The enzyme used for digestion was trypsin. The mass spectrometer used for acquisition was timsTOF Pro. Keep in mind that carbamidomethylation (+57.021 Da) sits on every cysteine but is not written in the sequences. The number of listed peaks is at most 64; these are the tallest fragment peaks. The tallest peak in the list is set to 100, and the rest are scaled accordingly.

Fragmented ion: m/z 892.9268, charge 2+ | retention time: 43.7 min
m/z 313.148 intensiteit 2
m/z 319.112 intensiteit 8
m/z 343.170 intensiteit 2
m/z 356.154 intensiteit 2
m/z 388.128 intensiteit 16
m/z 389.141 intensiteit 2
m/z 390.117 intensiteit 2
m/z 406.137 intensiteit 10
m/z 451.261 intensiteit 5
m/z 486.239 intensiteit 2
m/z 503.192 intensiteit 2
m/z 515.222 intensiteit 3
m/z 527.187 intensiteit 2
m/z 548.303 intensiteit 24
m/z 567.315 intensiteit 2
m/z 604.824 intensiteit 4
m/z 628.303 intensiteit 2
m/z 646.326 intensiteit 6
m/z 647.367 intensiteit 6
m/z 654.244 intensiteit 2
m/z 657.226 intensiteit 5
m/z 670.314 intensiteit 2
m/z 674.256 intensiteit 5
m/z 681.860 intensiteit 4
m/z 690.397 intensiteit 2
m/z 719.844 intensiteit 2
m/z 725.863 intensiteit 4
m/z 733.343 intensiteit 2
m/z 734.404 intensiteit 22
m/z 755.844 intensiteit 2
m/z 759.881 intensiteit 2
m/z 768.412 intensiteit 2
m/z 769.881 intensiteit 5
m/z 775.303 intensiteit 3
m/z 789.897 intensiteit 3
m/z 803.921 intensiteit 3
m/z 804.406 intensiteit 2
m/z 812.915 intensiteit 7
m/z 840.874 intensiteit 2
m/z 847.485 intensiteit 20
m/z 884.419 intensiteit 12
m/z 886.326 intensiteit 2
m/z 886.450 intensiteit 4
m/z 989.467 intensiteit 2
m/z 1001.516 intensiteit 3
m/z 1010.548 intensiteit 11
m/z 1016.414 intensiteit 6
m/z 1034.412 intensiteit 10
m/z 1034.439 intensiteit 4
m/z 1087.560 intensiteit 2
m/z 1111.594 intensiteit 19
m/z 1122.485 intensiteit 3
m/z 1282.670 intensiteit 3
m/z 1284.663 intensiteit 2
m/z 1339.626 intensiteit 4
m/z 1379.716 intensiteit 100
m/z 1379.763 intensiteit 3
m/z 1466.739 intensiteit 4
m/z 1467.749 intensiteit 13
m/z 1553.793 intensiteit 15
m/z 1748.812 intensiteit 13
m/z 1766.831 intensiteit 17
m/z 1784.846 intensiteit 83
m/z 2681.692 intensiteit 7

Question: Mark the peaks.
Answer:
y5 548.303
y6 +V 647.367
y7 +S 734.404
y8 +L 847.485
y9 +Y 1010.548
y10 +T 1111.594
y12 +GN 1282.670
y13 +P 1379.716
y14 +S 1466.739
y15 +S 1553.793
y16^2 +A 812.915
b3 +CAS 319.112
b4 +S 406.137
b5 +P 503.192
b7 +GN 674.256
b8 +T 775.303
y13-17^2 681.860
y16-18^2 803.921
y16-17^2 804.406
b4-18 388.128
b7-17 657.226
b10-17 1034.412
prec-17^2 884.419
prec 1784.846
internal SPGN 356.154

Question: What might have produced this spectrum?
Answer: CASSPGNTYLSVSVSQK (0.99)

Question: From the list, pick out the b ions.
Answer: b3, b4, b5, b7 and b8.